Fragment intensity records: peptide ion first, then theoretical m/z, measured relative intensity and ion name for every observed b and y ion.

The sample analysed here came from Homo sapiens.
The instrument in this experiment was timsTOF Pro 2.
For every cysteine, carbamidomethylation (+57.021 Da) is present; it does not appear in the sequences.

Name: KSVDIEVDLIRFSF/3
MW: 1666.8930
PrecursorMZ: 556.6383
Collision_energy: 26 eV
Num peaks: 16
430.230 63 b4+
449.245 73 y7++
543.314 62 b5+
556.288 52 y4+
634.864 100 b11++
669.372 57 y5+
672.356 58 b6+
708.398 58 b12++
751.914 82 b13++
771.425 60 b7+
782.456 62 y6+
886.452 70 b8+
897.483 59 y7+
996.551 40 y8+
999.536 62 b9+
1125.594 48 y9+

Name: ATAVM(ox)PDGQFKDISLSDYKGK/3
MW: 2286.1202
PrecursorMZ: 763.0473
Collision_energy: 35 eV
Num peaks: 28
204.134 36 y2+
332.229 33 y3+
343.198 69 b4+
449.237 33 y8++
490.233 45 b5+
495.293 65 y4+
610.320 42 y5+
639.295 29 b12++
697.352 45 y6+
700.875 19 y12++
702.313 40 b7+
739.353 25 b14++
759.334 14 b8+
793.415 38 y14++
810.436 23 y7+
887.393 42 b9+
896.925 24 b17++
897.468 55 y8+
899.455 100 y16++
972.972 86 y17++
1010.552 16 y9+
1022.506 90 y18++
1058.025 65 y19++
1108.549 28 y20++
1125.579 25 y10+
1253.674 16 y11+
1390.667 18 b13+
1400.742 16 y12+

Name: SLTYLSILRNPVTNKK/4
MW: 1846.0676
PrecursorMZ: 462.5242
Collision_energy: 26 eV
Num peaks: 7
490.298 71 y4+
535.327 100 y9++
578.318 61 b5+
635.385 30 y11++
686.420 54 y6+
691.928 73 y12++
773.459 85 y13++

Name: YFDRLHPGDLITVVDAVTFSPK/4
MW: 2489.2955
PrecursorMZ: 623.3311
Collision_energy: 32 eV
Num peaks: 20
244.166 32 y2+
331.198 27 y3+
465.235 74 b7++
478.266 34 y4+
531.795 49 y10++
551.259 47 b9++
579.314 28 y5+
607.801 48 b10++
664.343 50 b11++
678.382 30 y6+
714.867 45 b12++
749.419 35 y7+
764.401 39 b13++
832.410 100 b6+
864.446 63 y8+
871.449 61 b15++
898.483 31 y17++
963.515 57 y9+
1101.511 43 b9+
1214.595 4 b10+

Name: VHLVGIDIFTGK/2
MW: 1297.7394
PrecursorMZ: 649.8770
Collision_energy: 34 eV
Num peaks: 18
237.135 56 b2+
305.182 42 y3+
350.219 100 b3+
449.287 44 b4+
452.250 17 y4+
506.309 13 b5+
565.334 14 y5+
619.393 16 b6+
680.361 19 y6+
734.420 23 b7+
793.445 21 y7+
847.504 36 b8+
850.467 47 y8+
949.535 64 y9+
994.572 13 b9+
1062.619 60 y10+
1095.620 13 b10+
1199.678 10 y11+

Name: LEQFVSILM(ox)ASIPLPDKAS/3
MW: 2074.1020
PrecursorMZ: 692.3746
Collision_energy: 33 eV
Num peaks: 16
364.203 80 y7++
517.262 61 y5+
518.261 36 b4+
573.297 47 y11++
617.329 42 b5+
630.346 62 y6+
686.381 29 y13++
704.361 58 b6+
727.398 100 y7+
817.445 35 b7+
840.483 11 y8+
927.515 34 y9+
930.529 35 b8+
985.537 49 b18++
998.552 62 y10+
1148.602 58 b10+

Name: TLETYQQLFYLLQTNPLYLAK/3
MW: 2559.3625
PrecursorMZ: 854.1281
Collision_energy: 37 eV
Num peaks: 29
215.139 42 b2+
331.234 40 y3+
344.182 48 b3+
352.721 36 y6++
445.229 52 b4+
494.297 26 y4+
524.295 32 y9++
580.837 41 y10++
608.293 25 b5+
704.434 38 y6+
718.911 26 y12++
736.351 27 b6+
792.445 32 y13++
818.477 31 y7+
864.410 36 b7+
913.017 41 y15++
919.525 100 y8+
977.046 28 y16++
977.494 20 b8+
1047.583 48 y9+
1058.578 20 y17++
1124.562 42 b9+
1160.667 20 y10+
1173.623 38 y19++
1273.751 25 y11+
1287.626 69 b10+
1400.710 29 b11+
1436.815 18 y12+
1513.794 21 b12+

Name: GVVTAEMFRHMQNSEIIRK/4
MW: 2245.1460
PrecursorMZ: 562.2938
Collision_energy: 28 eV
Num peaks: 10
428.250 69 b5+
529.382 58 y4+
559.803 100 y9++
658.425 47 y5+
706.383 74 y11++
845.437 55 y13++
859.500 49 y7+
909.959 76 y14++
972.477 27 b17++
987.558 36 y8+

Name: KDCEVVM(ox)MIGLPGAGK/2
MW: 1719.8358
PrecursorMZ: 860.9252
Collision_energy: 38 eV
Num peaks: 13
404.160 97 b3+
429.246 100 y5+
542.330 89 y6+
599.351 74 y7+
632.271 54 b5+
712.435 56 y8+
731.339 51 b6+
990.511 66 y10+
1089.579 54 y11+
1179.521 75 b10+
1188.648 70 y12+
1292.605 66 b11+
1517.716 19 b14+

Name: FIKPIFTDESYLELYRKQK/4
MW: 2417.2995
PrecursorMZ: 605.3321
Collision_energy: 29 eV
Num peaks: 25
261.160 36 b2+
418.261 33 y6++
424.257 34 b7++
481.771 9 b8++
482.782 30 y7++
486.307 48 b4+
539.324 17 y8++
546.292 46 b9++
559.367 31 y4+
599.392 56 b5+
620.856 28 y9++
664.372 100 y10++
722.431 22 y5+
728.893 49 y11++
746.460 30 b6+
786.407 52 y12++
835.515 13 y6+
836.931 57 y13++
910.465 33 y14++
962.535 23 b8+
964.557 28 y7+
1015.533 25 y16++
1077.641 19 y8+
1091.577 15 b9+
1178.609 11 b10+

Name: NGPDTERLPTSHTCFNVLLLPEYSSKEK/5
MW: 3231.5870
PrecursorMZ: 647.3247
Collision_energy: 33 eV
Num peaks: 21
404.250 26 y3+
484.240 63 y8++
491.282 32 y4+
540.782 35 y9++
597.324 47 y10++
653.313 60 b12++
653.866 53 y11++
703.837 55 b13++
741.378 47 y6+
857.386 22 b15++
870.420 21 y7+
883.427 55 b8+
914.408 48 b16++
963.942 90 b17++
967.473 100 y8+
1020.484 46 b18++
1076.541 44 y18++
1080.557 44 y9+
1081.527 62 b10+
1193.641 33 y10+
1305.618 23 b12+

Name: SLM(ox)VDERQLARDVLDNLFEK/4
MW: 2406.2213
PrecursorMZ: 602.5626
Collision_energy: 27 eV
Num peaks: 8
201.123 100 b2+
348.159 77 b3+
423.224 24 y3+
536.308 61 y4+
562.254 58 b5+
650.351 49 y5+
765.378 58 y6+
936.468 72 b16++

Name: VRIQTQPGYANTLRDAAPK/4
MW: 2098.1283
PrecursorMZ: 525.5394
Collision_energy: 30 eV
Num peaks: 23
244.166 20 y2+
256.177 36 b2+
299.687 27 b5++
369.261 27 b3+
386.240 20 y4+
436.253 23 y8++
497.319 44 b4+
501.267 26 y5+
528.793 19 y10++
598.367 23 b5+
610.325 14 y11++
614.825 9 b11++
638.836 48 y12++
657.368 8 y6+
687.362 100 y13++
726.426 47 b6+
770.452 16 y7+
801.915 10 y15++
871.500 8 y8+
928.492 13 b17++
1056.580 19 y10+
1219.643 11 y11+
1276.664 18 y12+